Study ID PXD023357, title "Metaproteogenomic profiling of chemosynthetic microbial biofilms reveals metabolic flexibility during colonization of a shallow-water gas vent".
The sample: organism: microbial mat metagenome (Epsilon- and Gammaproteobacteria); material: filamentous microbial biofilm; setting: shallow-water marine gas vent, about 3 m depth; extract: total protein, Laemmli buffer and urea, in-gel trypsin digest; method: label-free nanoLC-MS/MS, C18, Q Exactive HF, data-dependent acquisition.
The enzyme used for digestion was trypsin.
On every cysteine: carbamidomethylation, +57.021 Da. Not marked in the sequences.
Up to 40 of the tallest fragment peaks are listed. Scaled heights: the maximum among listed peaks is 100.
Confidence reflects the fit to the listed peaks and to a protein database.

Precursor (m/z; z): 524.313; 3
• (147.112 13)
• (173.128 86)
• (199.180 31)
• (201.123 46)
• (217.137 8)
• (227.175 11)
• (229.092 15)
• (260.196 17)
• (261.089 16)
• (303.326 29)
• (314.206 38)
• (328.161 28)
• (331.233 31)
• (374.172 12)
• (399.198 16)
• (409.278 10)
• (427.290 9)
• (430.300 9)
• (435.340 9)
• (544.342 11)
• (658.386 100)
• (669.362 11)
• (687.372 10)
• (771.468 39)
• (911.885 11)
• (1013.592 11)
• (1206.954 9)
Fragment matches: 147.112 (y_1), 260.196 (y_2), 331.233 (y_3), 430.300 (y_4), 544.342 (y_5), 658.386 (y_6), 771.468 (y_7), 1013.592 (y_9), 201.123 (b_2), 314.206 (b_3), 427.290 (b_4), 687.372 (b_6), 409.278 (b_4-H2O), 669.362 (b_6-H2O), 173.128 (a_2), 199.180 (internal II-CO), 227.175 (internal II), 229.092 (internal NN), 261.089 (internal ME), 328.161 (internal NNV), 374.172 (internal IME), 399.198 (internal NNVA)
Rank 1: TVIIMELINNVALK [near certain, 99%]
Explained intensity: 89%
Backbone bonds with an ion: 12 of 13
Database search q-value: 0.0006
Observed mass: 1569.917 Da
Residues the ladder does not order: T1-V2